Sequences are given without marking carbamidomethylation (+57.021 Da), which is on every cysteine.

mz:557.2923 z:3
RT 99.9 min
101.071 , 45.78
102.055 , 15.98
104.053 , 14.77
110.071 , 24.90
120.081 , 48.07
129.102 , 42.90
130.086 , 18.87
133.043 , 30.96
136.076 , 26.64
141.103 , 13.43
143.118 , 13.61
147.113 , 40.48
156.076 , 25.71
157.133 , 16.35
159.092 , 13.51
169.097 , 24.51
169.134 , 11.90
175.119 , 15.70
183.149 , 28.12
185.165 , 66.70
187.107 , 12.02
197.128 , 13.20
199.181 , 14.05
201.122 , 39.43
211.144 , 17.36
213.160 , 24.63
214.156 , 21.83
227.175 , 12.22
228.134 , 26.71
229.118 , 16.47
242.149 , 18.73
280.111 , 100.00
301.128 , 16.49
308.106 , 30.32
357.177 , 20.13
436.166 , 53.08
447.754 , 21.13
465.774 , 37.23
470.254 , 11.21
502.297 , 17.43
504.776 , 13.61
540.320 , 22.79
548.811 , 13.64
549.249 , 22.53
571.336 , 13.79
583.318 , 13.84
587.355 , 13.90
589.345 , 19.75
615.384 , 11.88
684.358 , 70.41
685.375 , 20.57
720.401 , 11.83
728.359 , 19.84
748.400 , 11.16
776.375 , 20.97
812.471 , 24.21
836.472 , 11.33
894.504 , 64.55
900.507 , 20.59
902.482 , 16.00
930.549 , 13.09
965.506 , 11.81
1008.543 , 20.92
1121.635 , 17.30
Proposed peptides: {"CFQILNPITHALDK": 0.90}
PTMs: only the fixed ones; Elemental formula: C75H120N20O21S; Matched intensity: 45%; Bond coverage: 8 of 13; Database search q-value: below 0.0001; Neutral mass: 1668.855 Da; Stretches of unproven order: C1-F2, P7-I8, H10-D13
Peak identities:
m/z 280.111: a2
m/z 684.358: y6
m/z 894.504: y8
m/z 436.166: b3
m/z 120.081: F immonium
m/z 101.071: Q immonium
m/z 129.102: y1-H2O
m/z 147.113: y1
m/z 133.043: a1
m/z 308.106: b2
m/z 110.071: H immonium
m/z 549.249: b4
m/z 447.754: y8++
m/z 776.375: b6
m/z 1008.543: y9
m/z 130.086: y1-NH3
m/z 1121.635: y10
m/z 583.318: y5
m/z 504.776: y9++

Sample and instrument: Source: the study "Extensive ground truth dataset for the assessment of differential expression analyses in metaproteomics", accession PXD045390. Proteolysis was carried out with trypsin. The instrument was Orbitrap Exploris 480, and the fragmentation method was HCD.